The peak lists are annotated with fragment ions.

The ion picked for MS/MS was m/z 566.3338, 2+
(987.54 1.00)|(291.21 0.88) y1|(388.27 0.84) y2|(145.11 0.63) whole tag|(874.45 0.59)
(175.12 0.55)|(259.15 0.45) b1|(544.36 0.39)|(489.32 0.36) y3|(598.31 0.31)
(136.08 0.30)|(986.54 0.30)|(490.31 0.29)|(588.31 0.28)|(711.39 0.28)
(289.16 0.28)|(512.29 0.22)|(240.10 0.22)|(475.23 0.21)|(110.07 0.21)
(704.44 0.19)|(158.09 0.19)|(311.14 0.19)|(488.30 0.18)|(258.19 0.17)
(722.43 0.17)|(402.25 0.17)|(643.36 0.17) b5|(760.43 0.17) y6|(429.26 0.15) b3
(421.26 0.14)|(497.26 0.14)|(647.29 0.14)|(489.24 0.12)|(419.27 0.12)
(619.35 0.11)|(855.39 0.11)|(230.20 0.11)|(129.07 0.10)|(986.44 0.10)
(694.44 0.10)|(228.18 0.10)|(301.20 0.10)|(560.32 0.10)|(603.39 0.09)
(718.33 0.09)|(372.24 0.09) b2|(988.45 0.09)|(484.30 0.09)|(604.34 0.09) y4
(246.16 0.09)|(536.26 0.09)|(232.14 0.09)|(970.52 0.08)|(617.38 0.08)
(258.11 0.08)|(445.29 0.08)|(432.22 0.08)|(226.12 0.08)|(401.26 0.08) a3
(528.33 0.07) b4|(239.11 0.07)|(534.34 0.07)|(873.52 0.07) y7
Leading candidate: (+144.10)-NIGVDTPK(+144.10) (99%)
Modifications: an iTRAQ 4-plex tag on the N-terminus and an iTRAQ 4-plex tag on K8 | Elemental formula: C44[13C]6H86N12[15N]2O15 | Theoretical neutral mass: 1130.6539 Da | Precursor error: -0.8 ppm | Matched intensity: 30% | Bond coverage: 7 of 7 | Precursor neutral mass: 1130.653 Da | Order taken from the database: none

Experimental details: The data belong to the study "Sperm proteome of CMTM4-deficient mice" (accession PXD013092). Organism: Mus musculus. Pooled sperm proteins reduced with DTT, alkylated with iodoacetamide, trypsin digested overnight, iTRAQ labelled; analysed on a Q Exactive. Sample details: material: sperm; itraq mix: Cmtm4 knockout and wild type. The protease used was trypsin. The peptides were measured on Q Exactive.